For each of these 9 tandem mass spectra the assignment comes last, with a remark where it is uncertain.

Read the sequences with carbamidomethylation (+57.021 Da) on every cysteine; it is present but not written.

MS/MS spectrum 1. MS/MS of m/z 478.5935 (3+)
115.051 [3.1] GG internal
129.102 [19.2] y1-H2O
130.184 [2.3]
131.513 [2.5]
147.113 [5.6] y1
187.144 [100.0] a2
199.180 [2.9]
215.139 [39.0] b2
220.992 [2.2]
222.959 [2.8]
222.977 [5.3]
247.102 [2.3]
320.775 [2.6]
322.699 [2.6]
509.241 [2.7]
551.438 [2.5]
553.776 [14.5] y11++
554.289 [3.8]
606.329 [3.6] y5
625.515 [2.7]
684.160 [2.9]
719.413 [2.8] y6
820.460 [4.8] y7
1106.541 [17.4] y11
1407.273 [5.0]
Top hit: TLIGGGDTLEAMKK [strong, 90%]
Chemical formula: C61H108N16O21S; Calculated monoisotopic mass: 1432.7596 Da; Backbone bonds with an ion: 6 of 13; Measured neutral mass: 1432.759 Da

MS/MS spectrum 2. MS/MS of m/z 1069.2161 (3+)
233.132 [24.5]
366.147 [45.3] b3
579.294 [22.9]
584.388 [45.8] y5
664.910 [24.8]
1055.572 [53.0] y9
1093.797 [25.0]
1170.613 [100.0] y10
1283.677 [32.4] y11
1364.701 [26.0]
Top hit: AFM(+15.99)IDGNVLDRLFTGNAALDDLNEPALKR [weak, 60%]; else anything else [weak, 40%]
Measured neutral mass: 3204.626 Da

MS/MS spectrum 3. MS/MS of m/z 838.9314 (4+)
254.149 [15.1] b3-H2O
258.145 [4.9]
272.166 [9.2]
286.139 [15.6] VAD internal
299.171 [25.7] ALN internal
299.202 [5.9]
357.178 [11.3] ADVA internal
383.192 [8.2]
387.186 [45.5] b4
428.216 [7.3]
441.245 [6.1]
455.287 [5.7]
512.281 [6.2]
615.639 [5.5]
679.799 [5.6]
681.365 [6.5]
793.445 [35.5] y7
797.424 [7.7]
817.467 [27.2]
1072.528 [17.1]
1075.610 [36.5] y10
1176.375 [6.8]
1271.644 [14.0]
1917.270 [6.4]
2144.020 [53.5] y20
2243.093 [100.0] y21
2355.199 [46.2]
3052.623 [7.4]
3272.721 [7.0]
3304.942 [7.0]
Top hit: TVADVAAALNAIVGQDENDHTTAPGKPSYLVSK [weak, 60%]; else anything else [weak, 40%]
Measured neutral mass: 3351.696 Da

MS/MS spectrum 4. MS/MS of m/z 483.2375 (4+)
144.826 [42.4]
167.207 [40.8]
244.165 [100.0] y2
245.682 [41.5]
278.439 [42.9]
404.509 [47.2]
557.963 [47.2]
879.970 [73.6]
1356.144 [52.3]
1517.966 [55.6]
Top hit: VFDRHTDYMVEHGVPK [weak, 60%]; else anything else [weak, 40%]
Measured neutral mass: 1928.921 Da

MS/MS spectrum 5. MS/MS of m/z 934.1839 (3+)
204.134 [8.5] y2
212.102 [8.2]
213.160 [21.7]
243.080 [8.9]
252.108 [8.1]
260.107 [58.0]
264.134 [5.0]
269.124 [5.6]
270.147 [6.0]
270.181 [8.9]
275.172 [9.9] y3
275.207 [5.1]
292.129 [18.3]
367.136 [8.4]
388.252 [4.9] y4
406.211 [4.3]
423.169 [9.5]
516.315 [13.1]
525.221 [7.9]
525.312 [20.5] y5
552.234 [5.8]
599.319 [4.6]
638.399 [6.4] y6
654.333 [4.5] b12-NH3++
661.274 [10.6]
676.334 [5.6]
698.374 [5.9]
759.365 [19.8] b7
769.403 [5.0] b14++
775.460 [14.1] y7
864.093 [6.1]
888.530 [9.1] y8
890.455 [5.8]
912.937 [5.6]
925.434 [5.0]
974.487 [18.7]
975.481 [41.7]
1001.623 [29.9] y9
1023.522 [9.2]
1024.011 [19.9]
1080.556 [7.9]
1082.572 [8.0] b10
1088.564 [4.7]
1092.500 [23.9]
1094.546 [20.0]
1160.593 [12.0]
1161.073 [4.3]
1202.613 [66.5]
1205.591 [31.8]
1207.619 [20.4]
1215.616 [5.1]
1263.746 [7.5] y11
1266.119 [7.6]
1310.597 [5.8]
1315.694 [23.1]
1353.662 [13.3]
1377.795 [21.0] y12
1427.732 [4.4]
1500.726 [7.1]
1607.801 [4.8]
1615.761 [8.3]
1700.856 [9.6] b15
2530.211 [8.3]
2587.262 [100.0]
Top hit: KGDESNKPLLNQVNYVLLHLHLAGK [very strong, 99%]
Chemical formula: C126H206N36O36; Calculated monoisotopic mass: 2799.5395 Da; Backbone bonds with an ion: 13 of 24; Measured neutral mass: 2799.530 Da

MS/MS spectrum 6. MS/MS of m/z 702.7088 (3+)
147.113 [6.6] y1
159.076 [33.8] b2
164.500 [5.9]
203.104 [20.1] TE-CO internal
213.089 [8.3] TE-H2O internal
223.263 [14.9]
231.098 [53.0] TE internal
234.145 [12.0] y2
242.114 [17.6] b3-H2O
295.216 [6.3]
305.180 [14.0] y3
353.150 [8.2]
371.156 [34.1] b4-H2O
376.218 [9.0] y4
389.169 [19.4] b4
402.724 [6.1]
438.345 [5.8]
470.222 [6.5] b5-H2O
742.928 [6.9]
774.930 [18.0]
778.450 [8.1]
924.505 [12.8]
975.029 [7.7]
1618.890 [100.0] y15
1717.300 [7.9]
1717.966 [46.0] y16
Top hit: SATEVASM(+15.99)ILRIDDVIAASK [strong, 90%]
Chemical formula: C89H156N24O32S; Calculated monoisotopic mass: 2105.1038 Da; Backbone bonds with an ion: 7 of 19; Measured neutral mass: 2105.105 Da

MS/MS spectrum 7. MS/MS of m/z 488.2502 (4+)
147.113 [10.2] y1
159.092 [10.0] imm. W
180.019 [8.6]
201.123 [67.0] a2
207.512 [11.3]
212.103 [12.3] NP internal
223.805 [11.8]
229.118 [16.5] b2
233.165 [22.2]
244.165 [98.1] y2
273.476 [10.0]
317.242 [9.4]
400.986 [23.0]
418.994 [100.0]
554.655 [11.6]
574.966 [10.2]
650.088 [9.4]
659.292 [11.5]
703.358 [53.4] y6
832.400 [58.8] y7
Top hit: VETDKWVFIEGCKNPK [strong, 90%]
Chemical formula: C88H136N22O26S; Calculated monoisotopic mass: 1948.9717 Da; Backbone bonds with an ion: 5 of 15; Measured neutral mass: 1948.972 Da

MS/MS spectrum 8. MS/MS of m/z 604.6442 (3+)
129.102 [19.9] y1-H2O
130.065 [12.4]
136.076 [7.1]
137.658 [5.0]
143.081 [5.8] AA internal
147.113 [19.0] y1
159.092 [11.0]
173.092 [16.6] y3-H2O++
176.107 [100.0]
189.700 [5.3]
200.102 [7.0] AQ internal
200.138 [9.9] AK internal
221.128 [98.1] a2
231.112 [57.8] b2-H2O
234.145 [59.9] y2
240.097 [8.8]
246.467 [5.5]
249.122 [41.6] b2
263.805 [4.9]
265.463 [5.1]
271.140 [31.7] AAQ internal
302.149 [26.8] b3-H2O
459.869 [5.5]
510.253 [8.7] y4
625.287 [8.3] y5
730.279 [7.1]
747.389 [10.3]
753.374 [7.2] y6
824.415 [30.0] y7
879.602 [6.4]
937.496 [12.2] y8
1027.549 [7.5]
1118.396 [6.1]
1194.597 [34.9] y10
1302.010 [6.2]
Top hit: FTAAQVEQLAKDFESK [very strong, 99%]
Chemical formula: C81H126N20O27; Calculated monoisotopic mass: 1810.9101 Da; Backbone bonds with an ion: 9 of 15; Measured neutral mass: 1810.911 Da

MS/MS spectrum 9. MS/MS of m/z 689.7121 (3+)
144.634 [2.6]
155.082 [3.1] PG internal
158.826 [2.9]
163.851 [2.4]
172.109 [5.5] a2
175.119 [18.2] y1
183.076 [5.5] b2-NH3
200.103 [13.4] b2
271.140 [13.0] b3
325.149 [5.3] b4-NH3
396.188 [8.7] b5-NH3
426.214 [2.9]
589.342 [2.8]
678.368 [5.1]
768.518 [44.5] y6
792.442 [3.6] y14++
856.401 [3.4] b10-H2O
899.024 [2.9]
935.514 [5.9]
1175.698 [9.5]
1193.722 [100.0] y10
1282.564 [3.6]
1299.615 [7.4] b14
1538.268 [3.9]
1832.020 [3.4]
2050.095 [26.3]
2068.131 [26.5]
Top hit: QAAAAAAGFDPGRDVRPLKR [strong, 90%]
Chemical formula: C89H147N31O26; Calculated monoisotopic mass: 2066.1134 Da; Backbone bonds with an ion: 6 of 19; Measured neutral mass: 2066.114 Da

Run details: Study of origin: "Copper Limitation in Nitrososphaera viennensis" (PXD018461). The sample under study is from Nitrososphaera viennensis EN76. The peptides result from digestion with trypsin. Analysis was carried out on Q Exactive Plus. Fragment peaks have been charge-reduced to 1+ wherever their charge could be determined.